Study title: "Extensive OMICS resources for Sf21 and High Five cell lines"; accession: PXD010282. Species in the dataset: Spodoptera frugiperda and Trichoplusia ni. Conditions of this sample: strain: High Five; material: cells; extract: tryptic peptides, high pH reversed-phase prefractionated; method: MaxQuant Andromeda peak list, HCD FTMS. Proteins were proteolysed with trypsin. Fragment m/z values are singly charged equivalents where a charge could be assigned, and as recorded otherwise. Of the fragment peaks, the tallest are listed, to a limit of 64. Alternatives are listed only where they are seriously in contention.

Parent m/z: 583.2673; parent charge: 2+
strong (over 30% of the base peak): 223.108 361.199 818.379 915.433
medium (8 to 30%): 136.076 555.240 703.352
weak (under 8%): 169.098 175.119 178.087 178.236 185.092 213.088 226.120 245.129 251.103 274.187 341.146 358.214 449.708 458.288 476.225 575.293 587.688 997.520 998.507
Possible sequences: {"SYPDQVDWR": "99%"}
Monoisotopic mass: 1164.5200 Da
Precursor mass error: +0.1 ppm
Explained intensity: 92%
Bond coverage: 7 of 8
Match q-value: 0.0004
Protein: Cathepsin L-like (LOC113506377, A0A7E5WWZ6)
Species: Trichoplusia ni
Observed mass: 1164.520 Da
Specificity: one end was not made by the enzyme
Order not shown by the fragments: S1-Y2
Interpreted peaks:
- 175.119: y1
- 361.199: y2
- 476.225: y3
- 575.293: y4
- 703.352: y5
- 818.379: y6
- 915.433: y7
- 251.103: b2
- 449.708: y7-NH3(2+)
- 223.108: a2
- 185.092: internal-PD-CO
- 213.088: internal-PD
- 341.146: internal-PDQ
- 555.240: internal-PDQVD
- 136.076: imm(Y)